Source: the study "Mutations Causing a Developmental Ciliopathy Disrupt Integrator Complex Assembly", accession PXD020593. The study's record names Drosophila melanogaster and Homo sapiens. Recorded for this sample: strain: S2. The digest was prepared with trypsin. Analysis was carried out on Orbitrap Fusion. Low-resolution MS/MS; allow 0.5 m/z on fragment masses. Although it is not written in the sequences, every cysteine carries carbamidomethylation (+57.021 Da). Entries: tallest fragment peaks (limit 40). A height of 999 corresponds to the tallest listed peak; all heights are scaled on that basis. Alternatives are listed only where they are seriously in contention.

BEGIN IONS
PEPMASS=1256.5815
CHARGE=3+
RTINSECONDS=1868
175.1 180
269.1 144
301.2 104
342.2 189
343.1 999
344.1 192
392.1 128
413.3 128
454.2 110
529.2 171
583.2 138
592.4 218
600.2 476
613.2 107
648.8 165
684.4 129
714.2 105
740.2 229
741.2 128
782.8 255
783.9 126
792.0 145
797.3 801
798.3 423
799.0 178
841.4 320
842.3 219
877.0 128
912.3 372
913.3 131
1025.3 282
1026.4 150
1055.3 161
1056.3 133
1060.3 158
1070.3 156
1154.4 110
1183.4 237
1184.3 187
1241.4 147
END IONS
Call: GVGLSTHSDSELIAQSLCCAPEDVSELDGPNWPAR
Assignment confidence: 90%
Modified residues: only the fixed ones
Fragment ions:
ion	m/z
y1	175.1
y3	343.1
y4	529.2
y6	740.2
y7	797.3
y8	912.3
y9	1025.3
y10	1154.4
y11	1241.4
y15++	841.4
y16++	877.0
b11	1070.3
b12	1183.4
b12++	592.4
b13++	648.8
b14++	684.4
b16++	792.0
y6 iso1	741.2
y7 iso1	798.3
y8 iso1	913.3
y9 iso1	1026.4
b12 iso1	1184.3